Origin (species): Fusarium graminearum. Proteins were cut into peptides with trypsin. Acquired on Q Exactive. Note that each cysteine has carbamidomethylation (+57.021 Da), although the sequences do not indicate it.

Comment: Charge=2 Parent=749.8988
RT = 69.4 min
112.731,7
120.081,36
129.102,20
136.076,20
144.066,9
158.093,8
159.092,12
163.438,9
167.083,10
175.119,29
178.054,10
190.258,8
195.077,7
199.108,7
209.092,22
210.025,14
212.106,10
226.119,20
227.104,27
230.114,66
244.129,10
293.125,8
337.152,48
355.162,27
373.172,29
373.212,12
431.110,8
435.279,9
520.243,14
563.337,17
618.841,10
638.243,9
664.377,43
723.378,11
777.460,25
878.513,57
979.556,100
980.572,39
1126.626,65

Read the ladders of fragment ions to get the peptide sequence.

Converting the precursor at m/z 749.8988 (2+) to neutral mass gives 1497.783 Da.

y series read C-terminus first; origin at water plus a proton (19.018):
y1 175.119: +156.101 = R
y3 435.279: +260.160 = a mass that would fit F + L/I
y4 563.337: +128.058 = Q
y5 664.377: +101.040 = T
y6 777.460: +113.083 = L/I
y7 878.513: +101.053 = T
y8 979.556: +101.043 = T
y9 1126.626: +147.070 = F
The last y ion falls 372.16 short of MH+, which corresponds to a gap consistent with W + W

b ladder (N-terminus first), start = proton (1.007):
b1 144.066: +143.059 = T with the terminal +42.01
b3 373.172: +229.106 = a mass that would fit Q + T
b4 520.243: +147.071 = F

Combined: (+42.01)-T[229.106 Da]FTTLTQ[260.160 Da]R. These steps give only the mass of each gap. Read L as L or I.

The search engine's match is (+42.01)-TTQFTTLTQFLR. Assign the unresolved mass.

The gap of 229.106 is TQ, calculated 229.106.
The gap of 260.160 is FL, calculated 260.152.
Total: 1497.783 Da calculated, 1497.783 Da from the precursor.

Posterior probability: 99%
Peak annotations:
immonium F 120.081
b1 144.066
y1-NH3 158.093
y1 175.119
internal TQ-H2O 212.106
b2-H2O 227.104
internal TQ 230.114
b3-H2O 355.162
b3 373.172
y3 435.279
b4 520.243
y4 563.337
y10-H2O++ 618.841
y5 664.377
y6 777.460
y7 878.513
y8 979.556
y9 1126.626